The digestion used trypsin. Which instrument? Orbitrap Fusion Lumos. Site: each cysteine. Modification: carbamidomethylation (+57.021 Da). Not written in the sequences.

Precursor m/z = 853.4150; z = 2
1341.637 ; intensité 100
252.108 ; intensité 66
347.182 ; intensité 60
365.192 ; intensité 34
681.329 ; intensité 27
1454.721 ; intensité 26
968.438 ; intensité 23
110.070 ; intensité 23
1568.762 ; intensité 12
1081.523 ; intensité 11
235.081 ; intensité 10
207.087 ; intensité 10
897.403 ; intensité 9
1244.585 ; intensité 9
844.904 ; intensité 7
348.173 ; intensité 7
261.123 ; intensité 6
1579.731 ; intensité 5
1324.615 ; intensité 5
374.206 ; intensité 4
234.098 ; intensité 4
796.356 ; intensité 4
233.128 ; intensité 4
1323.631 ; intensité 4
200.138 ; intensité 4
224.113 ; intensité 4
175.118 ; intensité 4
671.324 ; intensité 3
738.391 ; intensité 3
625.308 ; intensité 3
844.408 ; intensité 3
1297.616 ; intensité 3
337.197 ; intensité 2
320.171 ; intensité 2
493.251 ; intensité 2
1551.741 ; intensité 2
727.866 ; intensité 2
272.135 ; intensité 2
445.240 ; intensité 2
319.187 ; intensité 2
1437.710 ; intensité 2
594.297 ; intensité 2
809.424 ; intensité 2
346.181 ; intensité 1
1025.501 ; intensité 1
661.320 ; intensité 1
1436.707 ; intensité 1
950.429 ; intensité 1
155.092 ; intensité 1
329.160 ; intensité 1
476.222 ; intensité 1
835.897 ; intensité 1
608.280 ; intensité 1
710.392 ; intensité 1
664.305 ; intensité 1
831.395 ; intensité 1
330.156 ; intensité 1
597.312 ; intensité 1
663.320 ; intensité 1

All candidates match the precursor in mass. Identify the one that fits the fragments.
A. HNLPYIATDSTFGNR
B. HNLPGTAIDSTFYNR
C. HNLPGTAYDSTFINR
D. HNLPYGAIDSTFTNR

Candidate A.

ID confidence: very strong, 99%
Assigned peaks: 110.070 (immonium H), 175.118 (y1), 224.113 (a2), 233.128 (int. PY-CO), 234.098 (b2-H2O), 235.081 (b2-NH3), 252.108 (b2), 261.123 (int. PY), 272.135 (y2-NH3), 337.197 (a3), 346.181 (y3), 347.182 (b3-H2O), 365.192 (b3), 374.206 (int. LPY), 445.240 (int. PYIA), 476.222 (y4-NH3), 493.251 (y4), 594.297 (y5), 597.312 (a5), 608.280 (b5-NH3), 625.308 (b5), 661.320 (int. PYIATD), 663.320 (y6-H2O), 664.305 (y6-NH3), 671.324 (y12++), 681.329 (y6), 710.392 (a6), 727.866 (y13++), 738.391 (b6), 796.356 (y7), 809.424 (b7), 844.408 (precursor-H2O++), 844.904 (precursor-NH3++), 897.403 (y8), 950.429 (y9-H2O), 968.438 (y9), 1025.501 (b9), 1081.523 (y10), 1244.585 (y11), 1323.631 (y12-H2O), 1324.615 (y12-NH3), 1341.637 (y12), 1436.707 (y13-H2O), 1437.710 (y13-H2O 13C), 1454.721 (y13), 1551.741 (y14-NH3), 1568.762 (y14)